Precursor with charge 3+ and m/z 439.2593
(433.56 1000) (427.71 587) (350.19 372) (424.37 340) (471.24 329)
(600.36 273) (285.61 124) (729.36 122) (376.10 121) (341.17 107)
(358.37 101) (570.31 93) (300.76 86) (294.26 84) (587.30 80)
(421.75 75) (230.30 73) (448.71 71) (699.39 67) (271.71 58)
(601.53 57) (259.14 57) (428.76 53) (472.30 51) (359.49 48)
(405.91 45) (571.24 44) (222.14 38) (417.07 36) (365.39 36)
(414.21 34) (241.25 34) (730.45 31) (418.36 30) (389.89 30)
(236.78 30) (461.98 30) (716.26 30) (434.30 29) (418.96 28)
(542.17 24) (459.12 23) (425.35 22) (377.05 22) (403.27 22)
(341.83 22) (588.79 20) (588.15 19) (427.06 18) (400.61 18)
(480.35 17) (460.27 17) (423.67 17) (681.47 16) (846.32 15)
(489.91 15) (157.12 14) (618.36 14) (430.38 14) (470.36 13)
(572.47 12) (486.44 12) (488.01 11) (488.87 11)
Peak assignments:
- 587.30: y4
- 294.26: y4++
- 716.26: y5 +E
- 471.24: b2 +[TMT6plex]-KL
- 600.36: b3 +E
- 300.76: b3++
- 729.36: b4 +E
- 365.39: b4++
- 570.31: y4-NH3
- 285.61: y4-NH3++ or y4-H2O++
- 358.37: b1 or y5++
- 433.56: parent-H2O+++
- 472.30: b2 13C
- 588.15: y4 13C
- 601.53: b3 13C
- 730.45: b4 13C
Rank 1: [TMT6plex]-KLEEQQRR
Estimated confidence: 40%
Close rivals: K[TMT6plex]LEEQQRR, probability 5%

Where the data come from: Species in the dataset: Homo sapiens and Mus musculus. The study asks how the CTLH (GID) ubiquitin ligase complex, directed by YPEL5, eliminates RNA-regulatory proteins during late erythropoiesis. These runs are the 12 basic reversed-phase fractions of one TMT-multiplexed proteomics experiment on sorted blood reticulocytes, apparently comparing mice deficient in UBE2H or MAEA (CTLH pathway components) with controls. Recorded for this sample: material: sorted blood reticulocytes; method: TMT multiplexed, SPS-MS3 with FAIMS; fraction: BPRP fraction 09. Peptides were generated by digestion with trypsin. How were the ions fragmented? By CID. MS2 resolution: low (0.5 m/z tolerance).